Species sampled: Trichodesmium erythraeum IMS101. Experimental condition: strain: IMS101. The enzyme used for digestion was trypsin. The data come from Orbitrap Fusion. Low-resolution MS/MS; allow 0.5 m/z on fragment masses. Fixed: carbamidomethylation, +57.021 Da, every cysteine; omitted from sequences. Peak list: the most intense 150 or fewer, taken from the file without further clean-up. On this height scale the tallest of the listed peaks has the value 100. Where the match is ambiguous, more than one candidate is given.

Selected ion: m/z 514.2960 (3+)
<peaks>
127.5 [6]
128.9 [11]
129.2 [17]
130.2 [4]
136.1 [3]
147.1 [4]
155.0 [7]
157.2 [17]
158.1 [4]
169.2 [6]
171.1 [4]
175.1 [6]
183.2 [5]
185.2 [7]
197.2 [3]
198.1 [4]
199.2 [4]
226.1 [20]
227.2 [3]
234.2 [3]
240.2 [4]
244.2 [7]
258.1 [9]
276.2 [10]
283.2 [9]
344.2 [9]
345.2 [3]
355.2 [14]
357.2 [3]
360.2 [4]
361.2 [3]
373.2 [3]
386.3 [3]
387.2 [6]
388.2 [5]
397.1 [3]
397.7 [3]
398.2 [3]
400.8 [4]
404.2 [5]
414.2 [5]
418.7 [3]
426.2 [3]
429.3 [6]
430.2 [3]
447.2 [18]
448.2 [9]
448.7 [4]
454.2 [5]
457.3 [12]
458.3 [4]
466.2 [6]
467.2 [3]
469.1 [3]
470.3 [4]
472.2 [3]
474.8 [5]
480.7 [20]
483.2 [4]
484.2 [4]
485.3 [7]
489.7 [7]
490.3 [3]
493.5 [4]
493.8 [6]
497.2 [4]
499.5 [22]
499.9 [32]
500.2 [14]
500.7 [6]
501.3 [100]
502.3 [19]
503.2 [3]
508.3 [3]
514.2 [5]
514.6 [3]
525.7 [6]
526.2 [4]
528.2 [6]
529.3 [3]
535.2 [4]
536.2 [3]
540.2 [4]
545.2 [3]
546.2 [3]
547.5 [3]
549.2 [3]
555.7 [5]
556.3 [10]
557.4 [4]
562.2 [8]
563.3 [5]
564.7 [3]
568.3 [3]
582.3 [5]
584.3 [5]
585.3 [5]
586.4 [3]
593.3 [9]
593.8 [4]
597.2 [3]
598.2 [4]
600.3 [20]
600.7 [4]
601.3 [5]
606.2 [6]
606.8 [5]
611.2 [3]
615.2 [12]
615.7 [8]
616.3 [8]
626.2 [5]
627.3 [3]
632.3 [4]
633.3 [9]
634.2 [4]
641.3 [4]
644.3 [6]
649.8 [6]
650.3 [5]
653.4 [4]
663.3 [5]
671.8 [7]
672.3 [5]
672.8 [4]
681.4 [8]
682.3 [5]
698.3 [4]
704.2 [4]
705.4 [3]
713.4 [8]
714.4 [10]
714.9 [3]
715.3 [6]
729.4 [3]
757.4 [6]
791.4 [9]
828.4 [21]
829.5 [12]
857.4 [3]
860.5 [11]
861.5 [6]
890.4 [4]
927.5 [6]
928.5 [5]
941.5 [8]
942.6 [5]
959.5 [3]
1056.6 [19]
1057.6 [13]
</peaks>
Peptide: LAGDKPVFLVPQEK
Match confidence: confident
Modifications: none
Elemental formula: C72H117N17O20
Theoretical neutral mass: 1539.8661 Da
Backbone bonds with an ion: 12 of 13
From protein: Arsenite-activated ATPase ArsA (Tery_2327, Q112M5)
Organism: Trichodesmium erythraeum
Neutral mass: 1539.866 Da
Fragment assignments: 501.3 -> y(4), 828.4 -> b(8), 600.3 -> y(5), 480.7 -> y(8)(2+), 502.3 -> y(4) iso1, 1056.6 -> y(9), 157.2 -> a(2), 1057.6 -> y(9) iso1, 457.3 -> a(5), 829.5 -> b(8) iso1, 860.5 -> y(7), 714.4 -> y(13)(2+), 276.2 -> y(2), 593.3 -> y(10)(2+), 258.1 -> y(2)-H2O, 633.3 -> b(12)(2+), 941.5 -> b(9), 681.4 -> b(7), 713.4 -> y(6), 485.3 -> b(5), 185.2 -> b(2), 861.5 -> y(7) iso1, 404.2 -> y(3), 942.6 -> b(9) iso1, 147.1 -> y(1), 357.2 -> b(4)